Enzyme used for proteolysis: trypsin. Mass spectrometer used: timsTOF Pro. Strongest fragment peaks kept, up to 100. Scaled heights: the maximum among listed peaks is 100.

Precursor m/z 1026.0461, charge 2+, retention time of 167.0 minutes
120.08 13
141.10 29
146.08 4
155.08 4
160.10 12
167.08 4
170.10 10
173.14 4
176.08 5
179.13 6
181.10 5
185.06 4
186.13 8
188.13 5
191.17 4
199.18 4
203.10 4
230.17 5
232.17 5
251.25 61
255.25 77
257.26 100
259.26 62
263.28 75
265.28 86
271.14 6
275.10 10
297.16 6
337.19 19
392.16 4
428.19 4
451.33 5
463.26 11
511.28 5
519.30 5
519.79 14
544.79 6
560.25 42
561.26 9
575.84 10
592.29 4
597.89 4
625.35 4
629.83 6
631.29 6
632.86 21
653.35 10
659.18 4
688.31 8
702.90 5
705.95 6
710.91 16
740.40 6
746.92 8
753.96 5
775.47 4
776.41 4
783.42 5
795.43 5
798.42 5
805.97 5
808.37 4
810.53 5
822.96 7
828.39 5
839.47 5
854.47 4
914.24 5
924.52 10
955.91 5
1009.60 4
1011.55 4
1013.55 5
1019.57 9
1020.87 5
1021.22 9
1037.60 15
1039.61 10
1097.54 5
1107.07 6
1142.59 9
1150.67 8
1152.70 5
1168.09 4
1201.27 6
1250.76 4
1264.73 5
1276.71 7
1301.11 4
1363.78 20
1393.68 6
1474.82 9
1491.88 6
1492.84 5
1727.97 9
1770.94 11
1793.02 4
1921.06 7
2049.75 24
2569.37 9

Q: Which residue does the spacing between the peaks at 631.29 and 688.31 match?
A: Peak-to-peak difference 57.02; matches glycine (G), residue mass 57.02.

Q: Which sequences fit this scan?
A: [TMTpro]-SNFSLAILNVGAPAAGMN
Probability correct: 0.99

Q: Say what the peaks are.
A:
y6: 560.25
b10: 1363.78
b7: 1037.60
immonium F: 120.08
b16-NH3: 1770.94
b6: 924.52
b3: 653.35
b7-H2O: 1019.57
b12-NH3: 1474.82
b8: 1150.67
y8: 688.31
b4: 740.40
y7: 631.29
b9: 1264.73
y4: 392.16
a3: 625.35
a7: 1009.60

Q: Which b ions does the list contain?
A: b3, b4, b6, b7, b8, b9 and b10.

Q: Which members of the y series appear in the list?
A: y4, y6, y7 and y8.

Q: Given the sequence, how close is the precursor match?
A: Calculation gives m/z 1026.0494, hence an error of -3.2 ppm.